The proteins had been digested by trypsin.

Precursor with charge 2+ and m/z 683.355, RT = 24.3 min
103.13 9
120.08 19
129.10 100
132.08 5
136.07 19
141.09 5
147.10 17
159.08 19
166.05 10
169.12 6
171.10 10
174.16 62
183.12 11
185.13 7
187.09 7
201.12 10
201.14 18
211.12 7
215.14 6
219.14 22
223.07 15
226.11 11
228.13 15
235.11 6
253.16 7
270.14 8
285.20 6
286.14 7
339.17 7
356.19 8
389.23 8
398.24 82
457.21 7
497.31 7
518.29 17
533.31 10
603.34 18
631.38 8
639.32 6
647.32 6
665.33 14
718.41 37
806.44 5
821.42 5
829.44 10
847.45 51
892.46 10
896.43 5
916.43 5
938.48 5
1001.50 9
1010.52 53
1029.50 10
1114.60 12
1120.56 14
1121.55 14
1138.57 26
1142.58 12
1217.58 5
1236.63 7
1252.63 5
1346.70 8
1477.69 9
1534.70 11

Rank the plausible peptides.
LNQYESIELTR (secure, 99%)

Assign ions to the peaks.
136.07  imm. Y
228.13  b2
339.17  b3-NH3
356.19  b3
518.29  y4
631.38  y5
718.41  y6
829.44  y7-H2O
847.45  y7
1010.52  y8
1120.56  y9-H2O
1121.55  y9-NH3
1138.57  y9
1252.63  y10

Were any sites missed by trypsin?
No.

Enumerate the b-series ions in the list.
b2 and b3.